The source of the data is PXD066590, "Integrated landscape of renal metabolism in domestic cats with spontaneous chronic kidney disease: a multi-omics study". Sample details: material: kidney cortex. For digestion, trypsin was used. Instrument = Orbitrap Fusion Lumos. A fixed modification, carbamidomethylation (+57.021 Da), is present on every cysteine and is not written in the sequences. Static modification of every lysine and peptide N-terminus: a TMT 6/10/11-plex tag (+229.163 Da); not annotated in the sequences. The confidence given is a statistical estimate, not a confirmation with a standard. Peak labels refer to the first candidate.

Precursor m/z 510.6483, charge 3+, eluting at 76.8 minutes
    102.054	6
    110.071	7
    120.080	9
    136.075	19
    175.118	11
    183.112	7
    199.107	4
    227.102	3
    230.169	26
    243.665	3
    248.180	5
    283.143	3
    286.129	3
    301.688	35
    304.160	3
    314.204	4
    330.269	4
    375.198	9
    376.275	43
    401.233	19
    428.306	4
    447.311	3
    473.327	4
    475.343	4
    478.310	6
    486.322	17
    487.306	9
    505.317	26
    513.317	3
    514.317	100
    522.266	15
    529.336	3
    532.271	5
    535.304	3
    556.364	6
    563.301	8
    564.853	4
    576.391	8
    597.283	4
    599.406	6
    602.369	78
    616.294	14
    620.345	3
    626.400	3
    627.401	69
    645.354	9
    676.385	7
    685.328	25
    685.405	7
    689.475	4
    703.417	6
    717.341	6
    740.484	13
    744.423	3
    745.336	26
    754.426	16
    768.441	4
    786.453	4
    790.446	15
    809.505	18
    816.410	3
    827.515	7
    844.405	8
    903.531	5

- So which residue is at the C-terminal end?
  It is lysine (K).

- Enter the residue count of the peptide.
  Peptide length = 10 residues.

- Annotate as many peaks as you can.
  376.275 [y1 +K], 505.317 [y2 +E], 602.369 [y3 +P], 301.688 [y3^2+], 703.417 [y4 +T], 790.446 [y5 +S], 903.531 [y6 +I], 401.233 [b2 +GN], 514.317 [b3 +I], 627.401 [b4 +I], 740.484 [b5 +I], 827.515 [b6 +S], 487.306 [y2-H2O], 685.405 [y4-H2O], 809.505 [b6-H2O], 486.322 [a3], 599.406 [a4], 199.107 [int. TP], 227.102 [int. PE], 314.204 [int. IIS], 102.054 [immonium E], 230.169 [whole tag]

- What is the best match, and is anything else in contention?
  - GNIIISTPEK | 99%

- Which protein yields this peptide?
  U5 small nuclear ribonucleoprotein 200 kDa helicase (SNRNP200, A0ABI7YFE0), residues 1422 to 1431.

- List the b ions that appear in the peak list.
  b2, b3, b4, b5 and b6.

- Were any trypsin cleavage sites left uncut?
  No missed cleavages.

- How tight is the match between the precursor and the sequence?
  The computed m/z is 510.6483; the error is therefore 0.0 ppm.